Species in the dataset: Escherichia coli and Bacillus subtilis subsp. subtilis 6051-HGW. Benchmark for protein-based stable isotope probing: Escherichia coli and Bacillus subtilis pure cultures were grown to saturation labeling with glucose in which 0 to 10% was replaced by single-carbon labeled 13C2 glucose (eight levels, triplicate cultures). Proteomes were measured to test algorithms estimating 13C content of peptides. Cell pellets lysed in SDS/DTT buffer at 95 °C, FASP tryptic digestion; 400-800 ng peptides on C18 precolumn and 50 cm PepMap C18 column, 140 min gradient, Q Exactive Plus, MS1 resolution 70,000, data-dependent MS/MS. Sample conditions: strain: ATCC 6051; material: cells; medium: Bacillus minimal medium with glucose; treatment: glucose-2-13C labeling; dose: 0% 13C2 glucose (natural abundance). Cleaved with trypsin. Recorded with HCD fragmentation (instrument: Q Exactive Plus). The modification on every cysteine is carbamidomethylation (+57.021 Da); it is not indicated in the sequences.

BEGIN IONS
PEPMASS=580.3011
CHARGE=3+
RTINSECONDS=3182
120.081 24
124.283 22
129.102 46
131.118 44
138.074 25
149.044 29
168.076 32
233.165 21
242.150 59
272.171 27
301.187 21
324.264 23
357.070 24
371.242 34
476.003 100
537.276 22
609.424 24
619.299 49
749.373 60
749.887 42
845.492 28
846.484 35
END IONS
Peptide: LQFIGDENADHKVPR
Certainty: highly likely, 90%
Calculated mass: 1737.8798 Da
Error: +0.9 ppm
Backbone bonds with an ion: 4 of 14
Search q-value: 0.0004
Order not fixed by the main ion series: L1-Q2, F3-I4, G5-K12, P14-R15
Peak identities: 272.171 = y2, 371.242 = y3, 619.299 = y11++, 749.373 = y13++, 242.150 = b2, 120.081 = imm F